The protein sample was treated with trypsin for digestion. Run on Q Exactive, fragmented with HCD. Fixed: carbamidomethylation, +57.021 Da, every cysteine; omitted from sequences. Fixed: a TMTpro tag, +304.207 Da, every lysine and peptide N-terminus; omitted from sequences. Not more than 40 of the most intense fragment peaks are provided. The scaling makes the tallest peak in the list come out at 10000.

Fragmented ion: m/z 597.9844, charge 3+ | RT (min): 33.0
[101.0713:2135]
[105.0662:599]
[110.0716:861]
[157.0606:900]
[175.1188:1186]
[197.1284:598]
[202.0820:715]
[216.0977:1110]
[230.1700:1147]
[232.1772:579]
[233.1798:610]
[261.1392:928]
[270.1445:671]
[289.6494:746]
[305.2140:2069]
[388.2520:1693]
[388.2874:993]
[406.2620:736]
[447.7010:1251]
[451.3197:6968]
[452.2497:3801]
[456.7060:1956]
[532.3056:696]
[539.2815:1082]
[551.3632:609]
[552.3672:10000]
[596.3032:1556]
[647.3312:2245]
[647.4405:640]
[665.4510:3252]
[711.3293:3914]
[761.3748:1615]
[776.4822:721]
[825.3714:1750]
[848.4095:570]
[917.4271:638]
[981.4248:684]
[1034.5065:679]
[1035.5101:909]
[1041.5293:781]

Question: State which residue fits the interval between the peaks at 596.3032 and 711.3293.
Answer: The distance between the peaks is 115.0261, which fits the residue mass of aspartate (D), 115.0269.

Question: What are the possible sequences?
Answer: M[Oxidation]SGDNSSQLTK - 99%

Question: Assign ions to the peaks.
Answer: 451.3197 is y1, 552.3672 is y2, 665.4510 is y3, 452.2497 is b1, 539.2815 is b2, 596.3032 is b3, 711.3293 is b4, 825.3714 is b5, 647.4405 is y3-H2O, 776.4822 is y4-NH3, 388.2520 is y4-H2O(2+), 532.3056 is y7-H2O(2+), 647.3312 is b4-CH4SO, 761.3748 is b5-CH4SO, 848.4095 is b6-CH4SO, 981.4248 is b7-H2O, 202.0820 is NS internal, 216.0977 is SQ internal, 101.0713 is Imm-Q, 305.2140 is intact tag

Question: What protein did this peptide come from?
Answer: CAP-Gly domain-containing linker protein 1 (CLIP1, P30622), residues 936 to 946.